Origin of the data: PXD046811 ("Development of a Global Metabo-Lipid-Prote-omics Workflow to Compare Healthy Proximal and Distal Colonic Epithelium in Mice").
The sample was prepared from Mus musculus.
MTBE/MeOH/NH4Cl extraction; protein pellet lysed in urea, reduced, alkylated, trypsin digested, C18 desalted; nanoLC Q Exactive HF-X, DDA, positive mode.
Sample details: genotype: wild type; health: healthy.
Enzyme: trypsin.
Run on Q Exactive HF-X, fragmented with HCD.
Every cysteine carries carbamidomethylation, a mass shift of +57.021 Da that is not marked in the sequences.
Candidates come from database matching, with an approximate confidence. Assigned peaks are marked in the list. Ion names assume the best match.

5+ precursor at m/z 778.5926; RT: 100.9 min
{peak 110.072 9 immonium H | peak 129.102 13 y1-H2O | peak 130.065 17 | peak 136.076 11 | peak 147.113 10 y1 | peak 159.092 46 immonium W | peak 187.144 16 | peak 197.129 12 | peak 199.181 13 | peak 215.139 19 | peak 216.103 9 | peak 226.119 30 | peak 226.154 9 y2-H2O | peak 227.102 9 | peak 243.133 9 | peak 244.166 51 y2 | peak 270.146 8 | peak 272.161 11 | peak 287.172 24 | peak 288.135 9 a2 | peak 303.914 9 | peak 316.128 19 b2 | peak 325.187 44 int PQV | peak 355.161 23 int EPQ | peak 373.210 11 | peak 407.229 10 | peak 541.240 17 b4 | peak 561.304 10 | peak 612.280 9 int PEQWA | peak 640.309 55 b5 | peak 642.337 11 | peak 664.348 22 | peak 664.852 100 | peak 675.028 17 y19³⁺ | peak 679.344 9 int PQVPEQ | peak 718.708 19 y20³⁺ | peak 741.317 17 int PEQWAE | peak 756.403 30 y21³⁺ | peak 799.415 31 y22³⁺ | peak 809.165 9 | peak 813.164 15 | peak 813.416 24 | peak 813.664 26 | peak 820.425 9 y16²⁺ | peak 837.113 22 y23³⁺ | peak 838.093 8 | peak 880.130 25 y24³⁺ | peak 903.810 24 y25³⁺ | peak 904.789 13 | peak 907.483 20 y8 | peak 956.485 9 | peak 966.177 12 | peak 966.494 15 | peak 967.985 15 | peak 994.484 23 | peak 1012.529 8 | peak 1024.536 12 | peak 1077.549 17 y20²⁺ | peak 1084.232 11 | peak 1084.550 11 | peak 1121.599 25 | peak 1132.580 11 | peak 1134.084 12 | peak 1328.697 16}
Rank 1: WEPQVPEQWAELELMVQRPGPVSAHSPCGHVLPK
Reliability: fairly confident, 90%
Modified residues: only the fixed ones; Formula: C175H266N48O49S2; Theoretical neutral mass: 3887.9240 Da; Precursor error: +0.7 ppm; Share of listed intensity explained: 47%; Species: Mus musculus; Precursor neutral mass: 3887.927 Da; Order not shown by the fragments: W1-E2, P3-Q4, P6-W9, V16-R18, P19-S26, P27-L32